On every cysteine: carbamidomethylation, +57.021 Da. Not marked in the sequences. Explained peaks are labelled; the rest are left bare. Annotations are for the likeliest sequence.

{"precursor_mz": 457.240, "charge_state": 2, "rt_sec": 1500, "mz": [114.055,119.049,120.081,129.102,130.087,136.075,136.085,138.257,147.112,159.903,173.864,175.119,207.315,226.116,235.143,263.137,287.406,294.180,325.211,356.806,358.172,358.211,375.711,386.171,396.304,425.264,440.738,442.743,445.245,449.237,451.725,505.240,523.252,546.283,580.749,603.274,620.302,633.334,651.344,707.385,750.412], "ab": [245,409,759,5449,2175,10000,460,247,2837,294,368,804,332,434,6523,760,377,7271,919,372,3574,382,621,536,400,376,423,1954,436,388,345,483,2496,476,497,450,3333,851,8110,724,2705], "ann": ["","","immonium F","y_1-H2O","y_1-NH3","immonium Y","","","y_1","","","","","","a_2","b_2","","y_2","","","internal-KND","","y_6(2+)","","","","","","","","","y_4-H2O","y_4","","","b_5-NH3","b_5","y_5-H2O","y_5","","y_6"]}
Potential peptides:
1) YVKNDFK - 0.99
Elemental formula: C43H64N10O12
Monoisotopic mass: 912.4705 Da
Explained intensity: 83%
Protein: Ras-related protein Rab-17 (RAB17, Q9H0T7)
Residues: 39-45
Protein's organism: Homo sapiens
Precursor neutral mass: 912.465 Da

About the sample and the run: The material is from Homo sapiens. Protease: trypsin. The peptide ions were fragmented by HCD.